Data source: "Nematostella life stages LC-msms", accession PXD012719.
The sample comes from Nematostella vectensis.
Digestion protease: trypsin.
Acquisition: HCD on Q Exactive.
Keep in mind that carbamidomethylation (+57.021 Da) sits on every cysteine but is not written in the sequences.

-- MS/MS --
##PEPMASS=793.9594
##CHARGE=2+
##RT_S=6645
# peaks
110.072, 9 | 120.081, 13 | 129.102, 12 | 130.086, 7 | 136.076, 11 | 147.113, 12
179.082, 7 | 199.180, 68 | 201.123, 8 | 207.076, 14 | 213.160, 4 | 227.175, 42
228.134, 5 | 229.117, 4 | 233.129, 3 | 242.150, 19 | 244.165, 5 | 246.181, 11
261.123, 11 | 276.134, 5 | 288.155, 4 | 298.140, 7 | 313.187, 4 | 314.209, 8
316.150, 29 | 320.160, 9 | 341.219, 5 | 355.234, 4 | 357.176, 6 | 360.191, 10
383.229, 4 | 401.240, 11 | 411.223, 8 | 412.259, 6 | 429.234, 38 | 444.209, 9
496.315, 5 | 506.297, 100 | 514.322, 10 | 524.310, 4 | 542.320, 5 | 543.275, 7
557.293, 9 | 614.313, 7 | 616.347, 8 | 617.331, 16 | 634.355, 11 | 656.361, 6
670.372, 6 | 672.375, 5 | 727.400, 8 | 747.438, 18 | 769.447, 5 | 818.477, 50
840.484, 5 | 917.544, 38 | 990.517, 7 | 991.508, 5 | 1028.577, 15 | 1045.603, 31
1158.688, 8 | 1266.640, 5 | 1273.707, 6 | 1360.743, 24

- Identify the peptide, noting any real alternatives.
  ILSDIQVALQPYVK, probability 99%

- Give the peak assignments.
  506.297 y(4); 199.180 a(2); 818.477 y(7); 227.175 b(2); 429.234 b(4); 917.544 y(8); 1045.603 y(9); 316.150 internal LSD; 1360.743 y(12); 242.150 internal IQ; 747.438 y(6); 617.331 y(5)-NH3; 1028.577 y(9)-NH3; 147.113 y(1); 129.102 y(1)-H2O; 261.123 internal PY; 136.076 Imm-Y; 401.240 a(4); 246.181 y(2); 634.355 y(5); 360.191 internal PYV; 514.322 a(5); 444.209 internal SDIQ; 1158.688 y(10); 201.123 internal LS; 314.209 b(3); 411.223 b(4)-H2O; 130.086 y(1)-NH3; 298.140 internal LSD-H2O; 1273.707 y(11); 357.176 internal DIQ; 670.372 b(6); 228.134 internal QV; 542.320 b(5); 840.484 b(8); 341.219 internal IQV; 769.447 b(7); 229.117 internal DI; 313.187 internal ALQ; 524.310 b(5)-H2O; 233.129 internal PY-CO

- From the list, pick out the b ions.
  b2, b3, b4, b5, b6, b7 and b8.

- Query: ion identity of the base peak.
  m/z 506.297 is labelled y(4), which refers to the last 4 residues (PYVK), charge 1+.

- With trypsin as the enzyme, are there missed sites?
  Missed sites: 0.

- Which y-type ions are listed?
  y1, y2, y4, y5, y6, y7, y8, y9, y10, y11 and y12.